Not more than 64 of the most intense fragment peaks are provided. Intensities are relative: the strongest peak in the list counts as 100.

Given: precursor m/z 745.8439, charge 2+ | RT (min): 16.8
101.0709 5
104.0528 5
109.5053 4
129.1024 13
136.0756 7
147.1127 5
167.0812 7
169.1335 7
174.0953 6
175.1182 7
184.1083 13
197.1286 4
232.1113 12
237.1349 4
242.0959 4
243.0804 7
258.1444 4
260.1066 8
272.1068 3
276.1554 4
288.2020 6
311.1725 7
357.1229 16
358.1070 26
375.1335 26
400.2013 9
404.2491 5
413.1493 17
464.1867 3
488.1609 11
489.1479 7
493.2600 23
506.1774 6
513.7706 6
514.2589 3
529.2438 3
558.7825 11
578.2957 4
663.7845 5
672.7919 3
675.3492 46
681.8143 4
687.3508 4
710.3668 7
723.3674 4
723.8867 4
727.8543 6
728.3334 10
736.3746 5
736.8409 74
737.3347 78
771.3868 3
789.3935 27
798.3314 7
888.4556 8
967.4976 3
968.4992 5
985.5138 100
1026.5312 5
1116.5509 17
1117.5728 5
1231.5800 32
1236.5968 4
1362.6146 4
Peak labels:
a1 101.0709
immonium M 104.0528
y1-H2O 129.1024
y1 147.1127
internal-PV-CO 169.1335
internal-PV 197.1286
a2 232.1113
b2-H2O 242.0959
b2-NH3 243.0804
y2-H2O 258.1444
b2 260.1066
internal-PC(pam) 272.1068
y2 276.1554
internal-PVN 311.1725
b3-H2O 357.1229
b3-NH3 358.1070
b3 375.1335
internal-PC(pam)K 400.2013
y3 404.2491
b4-H2O 488.1609
b4-NH3 489.1479
y8^2 493.2600
b4 506.1774
internal-PC(pam)KE 529.2438
y9^2 558.7825
y4 578.2957
b11-H2O^2 663.7845
b11^2 672.7919
y5 675.3492
y11^2 681.8143
internal-PVNPC(pam)K 710.3668
prec-H2O^2 736.8409
prec-NH3^2 737.3347
y6-H2O 771.3868
y6 789.3935
b7-H2O 798.3314
y7 888.4556
y8-H2O 967.4976
y8 985.5138
y9 1116.5509
y10 1231.5800
y11 1362.6146
Match: QMDMPVNPC(pam)KEK
Est. probability: 90%
Elemental formula: C61H103N17O20S3 | Error: +0.3 ppm | Bonds covered: 11 of 11 | Protein: Large ribosomal subunit assembly factor BipA (bipA, B2UQ24) | Residues: 535-546 | Measured neutral mass: 1489.673 Da

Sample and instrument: The specimen is from Akkermansia muciniphila ATCC BAA-835. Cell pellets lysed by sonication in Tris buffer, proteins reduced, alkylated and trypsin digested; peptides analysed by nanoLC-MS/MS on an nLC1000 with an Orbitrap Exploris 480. Conditions of this sample: strain: MucT (ATCC BAA-835); material: cells; medium: basal medium; treatment: vehicle control; time: 12 h. The proteins underwent trypsin digestion. Acquired on Orbitrap Exploris 480 with HCD.